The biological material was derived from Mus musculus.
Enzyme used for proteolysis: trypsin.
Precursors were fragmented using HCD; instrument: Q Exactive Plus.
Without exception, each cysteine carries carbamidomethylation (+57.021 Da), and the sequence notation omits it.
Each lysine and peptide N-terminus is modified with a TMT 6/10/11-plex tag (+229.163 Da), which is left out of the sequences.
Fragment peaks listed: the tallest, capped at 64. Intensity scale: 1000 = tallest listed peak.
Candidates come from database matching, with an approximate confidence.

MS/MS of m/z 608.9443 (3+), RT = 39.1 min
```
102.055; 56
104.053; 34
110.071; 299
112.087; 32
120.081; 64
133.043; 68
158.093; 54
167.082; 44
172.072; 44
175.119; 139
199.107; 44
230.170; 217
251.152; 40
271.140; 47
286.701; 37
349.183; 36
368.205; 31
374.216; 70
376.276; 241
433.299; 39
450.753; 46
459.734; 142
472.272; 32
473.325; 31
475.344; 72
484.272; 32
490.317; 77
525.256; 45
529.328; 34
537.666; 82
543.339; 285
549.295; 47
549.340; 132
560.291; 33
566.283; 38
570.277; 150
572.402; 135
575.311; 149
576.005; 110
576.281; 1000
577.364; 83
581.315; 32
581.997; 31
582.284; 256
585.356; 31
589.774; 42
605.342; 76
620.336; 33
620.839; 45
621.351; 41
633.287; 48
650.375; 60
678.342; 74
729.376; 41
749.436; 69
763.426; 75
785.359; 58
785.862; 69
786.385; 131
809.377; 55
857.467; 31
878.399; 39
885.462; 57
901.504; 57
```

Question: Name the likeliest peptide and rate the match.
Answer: DRFSNS[+79.9663]MESLSSR
Certainty: 0.95
Alternatives: DRFS[+79.9663]NSMESLSSR (0.05)
Positional isomers that this scan does not fully resolve.

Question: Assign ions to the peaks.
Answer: 175.119 = y1, 349.183 = y3, 549.295 = y5, 678.342 = y6, 809.377 = y7, 251.152 = b2^2+, 368.205 = b4^2+, 158.093 = y1-17, 878.399 = y8-98, 484.272 = b2-17, 459.734 = b6-98^2+, 525.256 = b7-98^2+, 589.774 = b8-98^2+, 633.287 = b9-98^2+, 576.281 = precursor-98^3+, 102.055 = imm(E), 104.053 = imm(M), 112.087 = imm(R-17), 120.081 = imm(F), 230.170 = intact tag